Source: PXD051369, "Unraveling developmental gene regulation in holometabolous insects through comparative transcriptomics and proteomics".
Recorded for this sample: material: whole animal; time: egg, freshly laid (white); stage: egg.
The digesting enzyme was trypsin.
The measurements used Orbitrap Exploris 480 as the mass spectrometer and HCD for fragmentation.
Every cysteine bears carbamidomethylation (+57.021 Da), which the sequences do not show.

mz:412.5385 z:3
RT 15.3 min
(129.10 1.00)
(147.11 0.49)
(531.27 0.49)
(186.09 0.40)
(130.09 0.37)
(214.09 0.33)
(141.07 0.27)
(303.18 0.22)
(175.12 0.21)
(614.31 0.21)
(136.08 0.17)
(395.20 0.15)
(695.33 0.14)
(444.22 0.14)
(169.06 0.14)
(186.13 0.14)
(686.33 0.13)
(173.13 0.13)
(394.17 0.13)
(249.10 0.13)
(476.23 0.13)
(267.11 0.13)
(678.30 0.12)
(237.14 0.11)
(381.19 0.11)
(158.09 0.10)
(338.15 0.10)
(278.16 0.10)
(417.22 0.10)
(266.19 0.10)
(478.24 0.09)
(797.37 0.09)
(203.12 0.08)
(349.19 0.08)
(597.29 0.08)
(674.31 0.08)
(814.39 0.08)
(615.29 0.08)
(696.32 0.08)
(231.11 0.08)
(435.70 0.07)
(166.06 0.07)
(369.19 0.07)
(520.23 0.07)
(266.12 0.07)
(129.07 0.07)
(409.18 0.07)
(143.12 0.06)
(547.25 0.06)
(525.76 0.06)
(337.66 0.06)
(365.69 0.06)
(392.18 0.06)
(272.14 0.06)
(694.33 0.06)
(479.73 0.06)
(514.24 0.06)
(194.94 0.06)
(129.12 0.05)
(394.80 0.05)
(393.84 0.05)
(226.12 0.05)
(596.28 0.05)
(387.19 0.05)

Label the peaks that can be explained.
147.11 = y1 +K, 278.16 = y2 +M, 349.19 = y3 +A, 478.24 = y4 +E, 615.29 = y5 +H, 686.33 = y6 +A, 814.39 = y7 +Q, 476.23 = y8²⁺ +H, 525.76 = y9²⁺ +V, 186.09 = b2 +AN, 444.22 = b8²⁺, 479.73 = b9²⁺ +A, 129.10 = y1-H2O, 130.09 = y1-NH3, 597.29 = y5-H2O, 797.37 = y7-NH3, 169.06 = b2-NH3, 435.70 = b8-NH3²⁺, 158.09 = a2, 338.15 = int AHE, 409.18 = int AHEA

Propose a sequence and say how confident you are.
{"ANVHQAHEAMK": 0.99}

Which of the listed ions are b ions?
b2, b8 and b9.